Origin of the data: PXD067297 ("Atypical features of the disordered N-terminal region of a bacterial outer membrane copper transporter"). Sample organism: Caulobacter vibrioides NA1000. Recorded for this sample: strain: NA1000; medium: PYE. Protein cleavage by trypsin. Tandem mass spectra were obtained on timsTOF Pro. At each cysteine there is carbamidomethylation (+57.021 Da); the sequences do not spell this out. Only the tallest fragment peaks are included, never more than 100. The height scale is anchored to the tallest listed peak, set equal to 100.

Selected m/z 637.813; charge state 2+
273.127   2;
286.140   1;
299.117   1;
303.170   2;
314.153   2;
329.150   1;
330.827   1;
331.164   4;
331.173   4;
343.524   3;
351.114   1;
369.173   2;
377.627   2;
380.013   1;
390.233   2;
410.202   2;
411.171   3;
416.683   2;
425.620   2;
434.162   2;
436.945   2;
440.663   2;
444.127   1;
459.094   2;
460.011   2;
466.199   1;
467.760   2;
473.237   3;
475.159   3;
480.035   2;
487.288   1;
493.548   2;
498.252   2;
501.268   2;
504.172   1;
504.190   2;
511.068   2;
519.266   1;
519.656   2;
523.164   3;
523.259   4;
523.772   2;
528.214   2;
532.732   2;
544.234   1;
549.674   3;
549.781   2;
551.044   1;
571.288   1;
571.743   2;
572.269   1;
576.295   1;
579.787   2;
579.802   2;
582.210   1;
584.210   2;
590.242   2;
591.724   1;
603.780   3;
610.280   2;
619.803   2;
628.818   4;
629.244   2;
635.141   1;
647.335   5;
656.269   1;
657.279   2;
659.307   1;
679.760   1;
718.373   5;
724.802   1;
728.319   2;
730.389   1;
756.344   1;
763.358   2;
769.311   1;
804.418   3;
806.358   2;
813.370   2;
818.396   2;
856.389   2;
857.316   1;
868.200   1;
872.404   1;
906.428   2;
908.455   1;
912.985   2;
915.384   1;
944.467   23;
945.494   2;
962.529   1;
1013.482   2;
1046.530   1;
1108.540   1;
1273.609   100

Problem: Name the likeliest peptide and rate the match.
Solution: TGATPEAAGQ[Deamidated]ATAK
How sure: very likely, 90%
Lower-ranked matches: -

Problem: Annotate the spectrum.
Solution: 390.233 is y4; 576.295 is y6; 647.335 is y7; 718.373 is y8; 944.467 is y10; 523.259 is y11++; 331.164 is b4; 756.344 is b9; 501.268 is y5-H2O; 549.781 is y12-H2O++; 410.202 is b5-H2O; 610.280 is b7-H2O; 628.818 is prec-H2O++

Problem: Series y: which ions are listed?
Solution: y4, y6, y7, y8, y10 and y11.